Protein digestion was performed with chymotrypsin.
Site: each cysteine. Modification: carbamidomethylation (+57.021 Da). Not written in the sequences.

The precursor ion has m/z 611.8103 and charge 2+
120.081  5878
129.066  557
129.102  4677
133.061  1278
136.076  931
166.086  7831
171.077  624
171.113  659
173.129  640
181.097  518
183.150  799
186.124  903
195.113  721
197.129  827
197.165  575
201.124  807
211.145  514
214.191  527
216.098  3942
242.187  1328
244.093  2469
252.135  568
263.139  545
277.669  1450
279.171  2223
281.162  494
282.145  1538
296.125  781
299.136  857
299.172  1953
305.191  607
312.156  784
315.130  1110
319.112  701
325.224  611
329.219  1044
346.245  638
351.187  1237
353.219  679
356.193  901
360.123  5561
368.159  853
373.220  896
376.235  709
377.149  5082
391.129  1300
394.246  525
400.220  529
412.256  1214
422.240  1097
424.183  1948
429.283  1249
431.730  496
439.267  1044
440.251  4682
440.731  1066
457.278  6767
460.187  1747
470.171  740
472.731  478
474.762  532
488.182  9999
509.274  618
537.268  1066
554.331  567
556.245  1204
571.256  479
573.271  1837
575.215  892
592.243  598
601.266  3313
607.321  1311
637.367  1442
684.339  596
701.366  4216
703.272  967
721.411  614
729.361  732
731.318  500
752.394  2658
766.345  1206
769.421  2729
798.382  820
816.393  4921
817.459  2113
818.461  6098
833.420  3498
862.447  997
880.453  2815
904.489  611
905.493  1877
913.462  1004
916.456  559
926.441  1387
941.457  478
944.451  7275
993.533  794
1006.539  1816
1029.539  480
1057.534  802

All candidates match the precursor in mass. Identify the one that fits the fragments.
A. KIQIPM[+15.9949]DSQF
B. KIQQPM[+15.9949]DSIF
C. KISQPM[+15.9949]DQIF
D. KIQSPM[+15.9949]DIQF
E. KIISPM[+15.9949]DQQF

Candidate C.

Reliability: high
Annotation:
120.081 → imm(F)
166.086 → y1
214.191 → a2
242.187 → b2
277.669 → b5++
279.171 → y2
329.219 → b3
351.187 → b6++
360.123 → internal PM[+15.9949]D
391.129 → internal M[+15.9949]DQ
429.283 → a4
439.267 → b4-H2O
440.251 → b4-NH3
457.278 → b4
460.187 → internal SQPM[+15.9949]
472.731 → b8++
488.182 → internal QPM[+15.9949]D
554.331 → b5
601.266 → internal PM[+15.9949]DQI
637.367 → b6-CH4SO
684.339 → b6-NH3
701.366 → b6
752.394 → b7-CH4SO
766.345 → y6
798.382 → b7-H2O
816.393 → b7
880.453 → b8-CH4SO
916.456 → a8
926.441 → b8-H2O
944.451 → b8
993.533 → b9-CH4SO
1029.539 → a9
1057.534 → b9